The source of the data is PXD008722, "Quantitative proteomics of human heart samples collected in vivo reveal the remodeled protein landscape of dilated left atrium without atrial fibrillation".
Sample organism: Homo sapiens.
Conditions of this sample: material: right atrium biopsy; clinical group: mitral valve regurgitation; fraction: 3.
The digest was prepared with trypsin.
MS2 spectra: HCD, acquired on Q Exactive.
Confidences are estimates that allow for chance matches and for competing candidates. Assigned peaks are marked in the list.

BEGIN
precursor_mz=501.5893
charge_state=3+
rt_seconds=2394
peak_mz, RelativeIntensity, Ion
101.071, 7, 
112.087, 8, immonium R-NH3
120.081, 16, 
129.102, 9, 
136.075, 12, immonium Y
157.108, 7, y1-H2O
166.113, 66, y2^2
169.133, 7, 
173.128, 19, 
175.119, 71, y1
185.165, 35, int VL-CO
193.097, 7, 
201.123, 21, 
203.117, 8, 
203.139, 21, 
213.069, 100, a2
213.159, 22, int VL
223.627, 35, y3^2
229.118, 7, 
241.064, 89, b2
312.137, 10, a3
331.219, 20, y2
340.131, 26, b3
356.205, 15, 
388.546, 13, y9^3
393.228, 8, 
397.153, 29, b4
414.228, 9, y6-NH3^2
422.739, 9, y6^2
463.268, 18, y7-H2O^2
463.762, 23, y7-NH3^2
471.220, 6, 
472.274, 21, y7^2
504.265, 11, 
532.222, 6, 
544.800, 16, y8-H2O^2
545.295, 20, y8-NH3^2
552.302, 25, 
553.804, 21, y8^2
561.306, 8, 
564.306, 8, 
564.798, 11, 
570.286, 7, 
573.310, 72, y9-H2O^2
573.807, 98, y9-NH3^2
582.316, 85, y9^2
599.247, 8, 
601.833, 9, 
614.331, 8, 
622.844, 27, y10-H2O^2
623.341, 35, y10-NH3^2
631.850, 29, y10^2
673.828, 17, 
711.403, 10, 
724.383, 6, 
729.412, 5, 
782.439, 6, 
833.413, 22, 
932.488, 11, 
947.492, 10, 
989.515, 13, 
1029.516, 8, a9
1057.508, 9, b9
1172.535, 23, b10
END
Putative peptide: C[Pyro-carbamidomethyl]PVGYVLREDRR
ID confidence: medium, 75%
Observed mass: 1501.746 Da